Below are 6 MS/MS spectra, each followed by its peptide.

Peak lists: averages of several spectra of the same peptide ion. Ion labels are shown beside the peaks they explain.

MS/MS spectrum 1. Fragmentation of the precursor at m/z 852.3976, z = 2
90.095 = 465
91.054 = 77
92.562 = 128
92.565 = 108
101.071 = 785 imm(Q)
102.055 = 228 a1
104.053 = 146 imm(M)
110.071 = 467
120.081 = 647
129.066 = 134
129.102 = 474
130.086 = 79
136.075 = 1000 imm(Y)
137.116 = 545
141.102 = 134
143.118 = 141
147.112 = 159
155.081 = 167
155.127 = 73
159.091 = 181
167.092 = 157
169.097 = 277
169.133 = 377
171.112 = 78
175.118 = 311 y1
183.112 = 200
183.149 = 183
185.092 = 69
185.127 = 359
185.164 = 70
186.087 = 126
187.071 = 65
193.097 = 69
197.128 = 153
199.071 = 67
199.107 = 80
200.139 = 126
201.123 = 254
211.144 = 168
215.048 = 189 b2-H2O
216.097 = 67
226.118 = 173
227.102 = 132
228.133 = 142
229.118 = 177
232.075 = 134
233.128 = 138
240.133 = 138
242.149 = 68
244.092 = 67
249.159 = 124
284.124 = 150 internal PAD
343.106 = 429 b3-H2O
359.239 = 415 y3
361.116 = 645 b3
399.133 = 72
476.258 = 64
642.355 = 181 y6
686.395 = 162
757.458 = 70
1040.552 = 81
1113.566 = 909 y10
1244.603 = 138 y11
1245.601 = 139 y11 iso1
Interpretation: ECQVMPYPNPADIAR
Chance of being right: 0.90
Mods: none | Elemental formula: C73H114N20O23S2 | Calculated mass: 1702.7807 Da | From protein: Dipeptide-binding protein (dppA, P23847) | Position in protein: 261-275

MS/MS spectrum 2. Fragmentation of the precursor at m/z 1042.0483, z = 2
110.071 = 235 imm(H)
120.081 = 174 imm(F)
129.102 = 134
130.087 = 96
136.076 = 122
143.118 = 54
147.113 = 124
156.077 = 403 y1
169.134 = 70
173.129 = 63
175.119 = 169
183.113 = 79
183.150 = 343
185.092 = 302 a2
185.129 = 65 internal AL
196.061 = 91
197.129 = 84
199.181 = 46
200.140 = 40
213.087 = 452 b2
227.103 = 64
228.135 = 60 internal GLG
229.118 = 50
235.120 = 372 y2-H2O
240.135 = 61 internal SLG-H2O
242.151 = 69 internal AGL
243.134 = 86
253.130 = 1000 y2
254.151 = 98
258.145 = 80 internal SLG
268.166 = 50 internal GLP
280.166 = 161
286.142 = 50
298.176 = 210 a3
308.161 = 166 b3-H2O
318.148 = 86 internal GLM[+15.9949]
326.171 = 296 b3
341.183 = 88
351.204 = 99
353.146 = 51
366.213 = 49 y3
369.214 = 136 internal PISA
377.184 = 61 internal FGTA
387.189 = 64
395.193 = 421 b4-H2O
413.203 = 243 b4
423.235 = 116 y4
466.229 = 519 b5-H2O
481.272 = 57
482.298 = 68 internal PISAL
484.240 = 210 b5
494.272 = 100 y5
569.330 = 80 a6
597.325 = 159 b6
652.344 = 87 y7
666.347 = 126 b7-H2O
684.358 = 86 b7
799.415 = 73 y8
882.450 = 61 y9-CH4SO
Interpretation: DPISALSLGLGLM[+15.9949]FGTAGLPH
Chance of being right: 0.99
Mods: oxidation on M13 | Elemental formula: C94H151N23O28S | Calculated mass: 2082.0820 Da | From protein: Cation/acetate symporter ActP (actP, P32705) | Position in protein: 260-280

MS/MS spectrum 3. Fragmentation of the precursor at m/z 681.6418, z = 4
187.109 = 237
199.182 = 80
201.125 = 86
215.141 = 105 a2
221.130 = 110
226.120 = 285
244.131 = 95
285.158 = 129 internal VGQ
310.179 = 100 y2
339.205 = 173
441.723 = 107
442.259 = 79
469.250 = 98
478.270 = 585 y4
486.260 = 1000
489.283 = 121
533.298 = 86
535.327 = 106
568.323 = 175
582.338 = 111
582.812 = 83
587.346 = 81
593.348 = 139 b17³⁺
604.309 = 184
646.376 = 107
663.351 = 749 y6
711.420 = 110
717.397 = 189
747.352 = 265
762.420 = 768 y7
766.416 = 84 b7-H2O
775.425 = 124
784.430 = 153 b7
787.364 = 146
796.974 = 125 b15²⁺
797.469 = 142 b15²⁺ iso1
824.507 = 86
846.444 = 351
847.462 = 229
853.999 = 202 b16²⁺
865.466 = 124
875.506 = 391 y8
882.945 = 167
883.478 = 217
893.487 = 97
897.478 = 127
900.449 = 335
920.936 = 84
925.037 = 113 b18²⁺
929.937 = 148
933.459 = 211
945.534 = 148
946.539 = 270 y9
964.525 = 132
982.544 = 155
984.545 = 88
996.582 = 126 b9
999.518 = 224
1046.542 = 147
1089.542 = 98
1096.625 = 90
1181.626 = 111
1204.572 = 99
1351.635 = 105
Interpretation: ELKAVQDVILKNGALNAAIVGQPAYK
Chance of being right: 0.90
Mods: none | Elemental formula: C123H207N33O36 | Calculated mass: 2722.5382 Da | From protein: Bifunctional aldehyde-alcohol dehydrogenase AdhE (adhE, P0A9Q7) | Position in protein: 278-303

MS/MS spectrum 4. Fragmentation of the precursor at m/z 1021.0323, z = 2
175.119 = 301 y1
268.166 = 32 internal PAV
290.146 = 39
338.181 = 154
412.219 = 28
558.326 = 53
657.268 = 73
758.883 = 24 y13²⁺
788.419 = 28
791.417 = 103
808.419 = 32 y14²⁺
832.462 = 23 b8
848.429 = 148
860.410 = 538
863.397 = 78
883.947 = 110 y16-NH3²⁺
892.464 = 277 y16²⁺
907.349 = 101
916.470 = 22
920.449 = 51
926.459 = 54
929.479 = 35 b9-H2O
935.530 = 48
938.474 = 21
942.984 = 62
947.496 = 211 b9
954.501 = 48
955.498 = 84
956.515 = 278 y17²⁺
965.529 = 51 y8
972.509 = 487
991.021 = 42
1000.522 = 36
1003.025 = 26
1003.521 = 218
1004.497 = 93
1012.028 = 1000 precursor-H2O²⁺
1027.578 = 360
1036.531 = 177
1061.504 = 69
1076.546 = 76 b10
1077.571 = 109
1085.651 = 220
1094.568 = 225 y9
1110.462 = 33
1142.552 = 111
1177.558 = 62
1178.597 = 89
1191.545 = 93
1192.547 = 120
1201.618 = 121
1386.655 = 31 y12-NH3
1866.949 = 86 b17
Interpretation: EKPAVLGHDEAAYSKNRR
Chance of being right: 0.90
Mods: none | Elemental formula: C87H141N29O28 | Calculated mass: 2040.0501 Da | From protein: Peptidoglycan-associated lipoprotein (pal, P0A912) | Position in protein: 151-168

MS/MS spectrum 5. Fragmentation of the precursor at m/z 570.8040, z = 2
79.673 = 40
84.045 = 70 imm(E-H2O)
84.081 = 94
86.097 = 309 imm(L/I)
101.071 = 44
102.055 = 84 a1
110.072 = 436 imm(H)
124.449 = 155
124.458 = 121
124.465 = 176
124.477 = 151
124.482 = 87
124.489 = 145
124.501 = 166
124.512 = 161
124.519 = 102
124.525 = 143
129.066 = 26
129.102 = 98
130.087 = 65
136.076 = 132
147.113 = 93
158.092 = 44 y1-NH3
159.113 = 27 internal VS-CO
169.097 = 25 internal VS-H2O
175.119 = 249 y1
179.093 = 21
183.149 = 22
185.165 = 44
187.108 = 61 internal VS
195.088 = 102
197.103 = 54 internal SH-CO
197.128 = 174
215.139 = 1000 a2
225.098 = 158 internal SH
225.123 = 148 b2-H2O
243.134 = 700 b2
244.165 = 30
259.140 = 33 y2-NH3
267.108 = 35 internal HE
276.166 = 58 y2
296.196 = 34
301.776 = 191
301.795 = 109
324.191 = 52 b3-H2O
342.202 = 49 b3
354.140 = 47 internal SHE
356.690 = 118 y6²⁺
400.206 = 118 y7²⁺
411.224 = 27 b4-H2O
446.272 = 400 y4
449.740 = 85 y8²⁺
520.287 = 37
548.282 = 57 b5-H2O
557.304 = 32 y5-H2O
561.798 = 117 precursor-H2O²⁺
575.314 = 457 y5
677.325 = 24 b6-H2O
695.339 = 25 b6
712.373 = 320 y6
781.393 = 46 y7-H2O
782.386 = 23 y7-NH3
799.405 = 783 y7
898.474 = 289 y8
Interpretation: ELVSHEGLTR
Chance of being right: 0.99
Mods: none | Elemental formula: C48H81N15O17 | Calculated mass: 1139.5935 Da | From protein: Formyltetrahydrofolate deformylase (purU, P37051) | Position in protein: 136-145

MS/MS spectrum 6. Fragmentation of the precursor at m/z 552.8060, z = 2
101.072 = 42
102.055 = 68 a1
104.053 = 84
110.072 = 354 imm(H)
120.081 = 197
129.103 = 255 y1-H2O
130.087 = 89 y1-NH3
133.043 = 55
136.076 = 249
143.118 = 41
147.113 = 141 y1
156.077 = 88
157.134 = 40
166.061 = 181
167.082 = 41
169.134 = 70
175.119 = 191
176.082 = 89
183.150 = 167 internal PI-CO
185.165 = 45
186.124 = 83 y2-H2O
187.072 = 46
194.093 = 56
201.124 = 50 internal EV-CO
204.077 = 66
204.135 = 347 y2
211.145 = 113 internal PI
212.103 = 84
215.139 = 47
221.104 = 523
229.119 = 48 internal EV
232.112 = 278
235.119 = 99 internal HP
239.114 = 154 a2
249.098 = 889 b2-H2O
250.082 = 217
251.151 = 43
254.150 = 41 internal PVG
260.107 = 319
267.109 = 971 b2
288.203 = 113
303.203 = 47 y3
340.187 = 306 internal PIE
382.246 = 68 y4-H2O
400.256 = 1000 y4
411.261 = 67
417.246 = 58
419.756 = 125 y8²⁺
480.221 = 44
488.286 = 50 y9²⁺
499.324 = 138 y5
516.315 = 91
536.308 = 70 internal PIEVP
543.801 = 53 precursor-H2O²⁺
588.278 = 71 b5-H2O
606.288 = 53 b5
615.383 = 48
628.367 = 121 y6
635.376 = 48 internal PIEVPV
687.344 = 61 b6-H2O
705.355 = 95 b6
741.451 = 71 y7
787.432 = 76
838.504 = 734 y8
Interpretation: EHPIEVPVGK
Chance of being right: 0.99
Mods: none | Elemental formula: C50H81N13O15 | Calculated mass: 1103.5975 Da | From protein: ATP synthase subunit beta (atpD, P0ABB4) | Position in protein: 73-82

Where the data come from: The biological source of the sample is Escherichia coli. Fragmentation mode: HCD.